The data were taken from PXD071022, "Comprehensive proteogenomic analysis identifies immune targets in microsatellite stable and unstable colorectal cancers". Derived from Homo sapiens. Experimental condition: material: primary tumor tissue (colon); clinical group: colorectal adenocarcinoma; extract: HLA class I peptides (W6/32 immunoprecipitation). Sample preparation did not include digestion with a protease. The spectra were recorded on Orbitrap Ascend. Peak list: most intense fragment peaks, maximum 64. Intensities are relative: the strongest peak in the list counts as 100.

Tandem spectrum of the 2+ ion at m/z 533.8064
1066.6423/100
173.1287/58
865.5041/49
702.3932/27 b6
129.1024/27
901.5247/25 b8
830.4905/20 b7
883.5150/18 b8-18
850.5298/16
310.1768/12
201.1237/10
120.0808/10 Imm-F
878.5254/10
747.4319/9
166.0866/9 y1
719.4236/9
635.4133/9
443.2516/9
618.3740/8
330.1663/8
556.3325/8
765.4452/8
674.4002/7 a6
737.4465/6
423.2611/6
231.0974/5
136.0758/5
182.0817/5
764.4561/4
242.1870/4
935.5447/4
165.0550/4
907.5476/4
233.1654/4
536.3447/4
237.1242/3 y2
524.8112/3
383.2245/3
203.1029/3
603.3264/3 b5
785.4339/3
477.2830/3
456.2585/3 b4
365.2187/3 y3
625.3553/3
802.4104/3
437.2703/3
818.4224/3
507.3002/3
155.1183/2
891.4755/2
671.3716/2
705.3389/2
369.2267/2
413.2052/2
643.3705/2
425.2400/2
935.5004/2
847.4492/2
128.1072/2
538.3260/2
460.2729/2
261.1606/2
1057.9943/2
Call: AIRDFVKAF
Match probability: 98%
Modifications: none; Error: +1.1 ppm; Explained intensity: 22%; Cleavages seen: 5 of 8; Protein match: Chromodomain Y-like protein 2 (CDYL2, Q8N8U2); Organism: Homo sapiens; Order not fixed by the main ion series: A1-D4
Another precursor seems to contribute: TVTEVLLKY (2+), giving y1 182.08, b2 201.12, y2 310.18, y3 423.26, y4 536.34, y5 635.41, b6 643.37, y6 764.46, y7 865.50